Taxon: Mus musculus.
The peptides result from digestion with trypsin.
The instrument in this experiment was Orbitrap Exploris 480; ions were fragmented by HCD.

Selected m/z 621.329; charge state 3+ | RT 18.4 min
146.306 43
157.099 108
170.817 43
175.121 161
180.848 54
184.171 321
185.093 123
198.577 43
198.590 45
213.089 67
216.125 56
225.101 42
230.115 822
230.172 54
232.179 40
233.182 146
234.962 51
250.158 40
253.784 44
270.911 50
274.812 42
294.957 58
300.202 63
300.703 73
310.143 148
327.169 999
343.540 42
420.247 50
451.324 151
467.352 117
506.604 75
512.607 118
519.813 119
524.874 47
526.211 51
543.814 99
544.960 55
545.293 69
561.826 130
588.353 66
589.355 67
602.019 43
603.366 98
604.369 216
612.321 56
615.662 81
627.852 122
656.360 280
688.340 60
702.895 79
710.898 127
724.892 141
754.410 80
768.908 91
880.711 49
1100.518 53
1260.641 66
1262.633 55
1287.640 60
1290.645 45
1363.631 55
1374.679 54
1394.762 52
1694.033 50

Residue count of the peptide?
The peptide is 12 residues long.

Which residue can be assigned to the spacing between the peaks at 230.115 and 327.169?
With a residue mass of 97.053, proline (P) matches the gap of 97.054.

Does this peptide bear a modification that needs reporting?
Yes, the following: a TMTpro tag on the N-terminus and a TMTpro tag on K3.

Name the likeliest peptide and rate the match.
[+304.2071]-DAK[+304.2071]DSEGHSPPN (very strong)

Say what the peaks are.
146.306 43 none
157.099 108 none
170.817 43 none
175.121 161 none
180.848 54 none
184.171 321 none
185.093 123 none
198.577 43 none
198.590 45 none
213.089 67 y2-NH3
216.125 56 none
225.101 42 none
230.115 822 y2
230.172 54 none
232.179 40 none
233.182 146 none
234.962 51 none
250.158 40 none
253.784 44 none
270.911 50 none
274.812 42 none
294.957 58 none
300.202 63 none
300.703 73 none
310.143 148 y3-NH3
327.169 999 y3
343.540 42 none
420.247 50 b1
451.324 151 none
467.352 117 none
506.604 75 none
512.607 118 none
519.813 119 b4²⁺
524.874 47 none
526.211 51 none
543.814 99 none
544.960 55 none
545.293 69 none
561.826 130 none
588.353 66 none
589.355 67 none
602.019 43 none
603.366 98 none
604.369 216 none
612.321 56 none
615.662 81 precursor-NH3³⁺
627.852 122 b6²⁺
656.360 280 b7²⁺
688.340 60 none
702.895 79 none
710.898 127 none
724.892 141 b8²⁺
754.410 80 none
768.908 91 none
880.711 49 none
1100.518 53 none
1260.641 66 none
1262.633 55 none
1287.640 60 none
1290.645 45 none
1363.631 55 none
1374.679 54 none
1394.762 52 none
1694.033 50 none

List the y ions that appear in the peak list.
y2 and y3.

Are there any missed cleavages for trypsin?
The enzyme failed to cut after K3, giving a count of 1.

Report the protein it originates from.
High affinity cGMP-specific 3',5'-cyclic phosphodiesterase 9A (Pde9a, O70628), residues 523 to 534.